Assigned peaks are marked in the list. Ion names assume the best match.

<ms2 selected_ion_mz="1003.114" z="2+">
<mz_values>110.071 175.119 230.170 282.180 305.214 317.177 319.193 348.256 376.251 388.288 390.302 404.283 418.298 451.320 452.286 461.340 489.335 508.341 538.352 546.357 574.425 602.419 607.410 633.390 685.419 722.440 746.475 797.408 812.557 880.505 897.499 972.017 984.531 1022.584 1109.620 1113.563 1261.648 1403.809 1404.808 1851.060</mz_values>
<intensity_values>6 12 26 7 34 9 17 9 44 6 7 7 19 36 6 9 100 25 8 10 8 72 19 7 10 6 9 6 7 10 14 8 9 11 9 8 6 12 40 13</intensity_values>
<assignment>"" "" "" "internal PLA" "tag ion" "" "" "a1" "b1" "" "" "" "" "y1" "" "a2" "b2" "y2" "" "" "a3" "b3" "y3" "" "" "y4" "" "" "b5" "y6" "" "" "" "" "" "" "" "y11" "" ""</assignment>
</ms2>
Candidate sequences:
1. [TMTpro]-ALIPLALEGTDVGK[TMTpro] (99%)
Modifications: a TMTpro tag on the N-terminus and a TMTpro tag on K14 | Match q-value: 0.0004 | Taxon: Mus musculus | Observed mass: 2004.213 Da | Order taken from the database: P4-L5, A6-E8, G9-T10

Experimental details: Organism(s): Mus musculus. Experimental condition: strain: C57BL/6J; genotype: wild type; mixed in run: ages 6, 15, 24 and 30 months. Protease used: trypsin. Data acquired on Orbitrap Fusion Lumos.